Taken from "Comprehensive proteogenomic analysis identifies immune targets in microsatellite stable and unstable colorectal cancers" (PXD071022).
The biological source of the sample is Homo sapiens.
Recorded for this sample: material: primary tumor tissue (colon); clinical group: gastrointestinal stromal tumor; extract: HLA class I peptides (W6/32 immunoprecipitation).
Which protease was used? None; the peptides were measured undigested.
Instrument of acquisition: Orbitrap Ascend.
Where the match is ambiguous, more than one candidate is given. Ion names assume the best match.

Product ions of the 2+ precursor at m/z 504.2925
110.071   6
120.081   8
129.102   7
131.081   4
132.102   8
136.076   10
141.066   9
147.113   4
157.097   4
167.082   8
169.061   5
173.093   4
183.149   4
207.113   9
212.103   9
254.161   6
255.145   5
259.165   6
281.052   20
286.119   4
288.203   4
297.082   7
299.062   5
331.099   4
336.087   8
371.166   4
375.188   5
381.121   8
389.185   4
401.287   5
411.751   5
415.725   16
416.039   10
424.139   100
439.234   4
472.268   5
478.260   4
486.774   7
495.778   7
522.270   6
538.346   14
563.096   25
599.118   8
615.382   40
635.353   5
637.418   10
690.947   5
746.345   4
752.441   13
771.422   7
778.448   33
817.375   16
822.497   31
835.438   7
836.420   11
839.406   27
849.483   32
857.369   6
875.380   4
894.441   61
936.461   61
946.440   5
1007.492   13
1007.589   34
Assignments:
* 822.497 = y7
* 538.346 = y4
* 637.418 = y5
* 132.102 = y1
* 495.778 = precursor-NH3++
* 110.071 = H immonium
* 169.061 = b2-NH3
* 401.287 = y3
* 411.751 = y7++
* 288.203 = y2
* 371.166 = b4
Putative peptide: GQGQVHLRL - 90%
Modified residues: none
Theoretical neutral mass: 1006.5672 Da
Precursor mass error: +3.2 ppm
Intensity explained: 12%
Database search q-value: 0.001
Source protein: Extended synaptotagmin-1 (ESYT1, Q9BSJ8)
Location: 438-446
Order not fixed by the main ion series: G1-Q2, G3-Q4